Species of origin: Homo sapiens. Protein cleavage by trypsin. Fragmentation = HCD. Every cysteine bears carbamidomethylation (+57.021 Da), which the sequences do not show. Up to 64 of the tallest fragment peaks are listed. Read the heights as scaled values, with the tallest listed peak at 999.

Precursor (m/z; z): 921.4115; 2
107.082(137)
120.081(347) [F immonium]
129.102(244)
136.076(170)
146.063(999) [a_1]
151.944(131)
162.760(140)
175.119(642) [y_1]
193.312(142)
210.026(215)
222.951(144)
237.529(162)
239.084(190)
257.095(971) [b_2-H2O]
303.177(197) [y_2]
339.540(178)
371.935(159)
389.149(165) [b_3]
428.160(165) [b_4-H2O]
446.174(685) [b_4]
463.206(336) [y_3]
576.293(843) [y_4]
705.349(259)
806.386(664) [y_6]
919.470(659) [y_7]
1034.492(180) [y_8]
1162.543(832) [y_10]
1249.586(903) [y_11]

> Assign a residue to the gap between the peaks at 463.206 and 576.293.
Here the gap is 113.087, a match for leucine or isoleucine (L/I) with its residue mass of 113.084.

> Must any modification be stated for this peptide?
Reportable modification: yes; acetylation on the N-terminus.

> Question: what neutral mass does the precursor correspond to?
Multiplying (m/z − 1.00728) by 2 gives a neutral mass of 1840.808 Da.

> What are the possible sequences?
{"(+42.01)-MTNGFSGADLTEICQR": "99%"}